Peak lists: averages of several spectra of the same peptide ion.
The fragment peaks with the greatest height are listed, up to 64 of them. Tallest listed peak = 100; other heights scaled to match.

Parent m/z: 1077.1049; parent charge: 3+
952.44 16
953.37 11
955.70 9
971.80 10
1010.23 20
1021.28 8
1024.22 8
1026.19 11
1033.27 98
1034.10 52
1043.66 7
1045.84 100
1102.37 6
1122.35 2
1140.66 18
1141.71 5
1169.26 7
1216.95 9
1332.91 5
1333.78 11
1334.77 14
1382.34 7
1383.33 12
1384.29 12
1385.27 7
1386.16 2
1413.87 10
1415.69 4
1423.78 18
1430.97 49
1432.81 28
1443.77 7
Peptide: NAYTNSFMNNFHHNLNENDMGTHSS[Phospho]PR [40%]; else NAYTNSFMNNFHHNLNENDMGTHS[Phospho]SPR [10%]; else NAYTNSFMNNFHHNLNENDMGT[Phospho]HSSPR [5%]; else another sequence or form [45%]
Peak annotations, assuming the first: 1430.97 -> b_25-H3PO4^2, 952.44 -> y_8, 1333.78 -> y_22^2, 953.37 -> y_8 iso1, 1216.95 -> y_20^2, 1043.66 -> b_9, 1102.37 -> y_19-H3PO4^2

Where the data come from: The sample was prepared from Plasmodium falciparum. Ion dissociation was performed by CID. Fragment masses are of low resolution, good to about 0.5 m/z.